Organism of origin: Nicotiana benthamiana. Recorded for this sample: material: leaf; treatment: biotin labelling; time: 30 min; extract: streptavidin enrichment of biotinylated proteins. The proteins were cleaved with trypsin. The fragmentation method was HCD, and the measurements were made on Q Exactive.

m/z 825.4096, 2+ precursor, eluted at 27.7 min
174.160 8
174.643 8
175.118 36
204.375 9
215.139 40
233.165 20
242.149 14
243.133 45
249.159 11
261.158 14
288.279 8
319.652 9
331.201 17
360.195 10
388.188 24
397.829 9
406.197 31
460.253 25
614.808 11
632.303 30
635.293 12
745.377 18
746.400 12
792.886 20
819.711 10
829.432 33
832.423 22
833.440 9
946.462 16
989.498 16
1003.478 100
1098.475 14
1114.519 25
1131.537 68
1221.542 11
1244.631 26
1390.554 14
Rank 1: ELYLQGNSIGDEGVR
Certainty: very high, 99%
Mods: none
Precursor mass error: -0.6 ppm
Share of listed intensity explained: 65%
Residues whose order the peaks leave open: E1-L2, G10-D11, E12-V14
Assigned peaks: 175.12 y1+ | 215.14 a2+ | 242.15 internal LQ | 243.13 b2+ | 388.19 b3-H2O+ | 406.20 b3+ | 460.25 y4+ | 632.30 y6+ | 745.38 y7+ | 832.42 y8+ | 946.46 y9+ | 1003.48 y10+ | 1114.52 y11-NH3+ | 1131.54 y11+ | 1244.63 y12+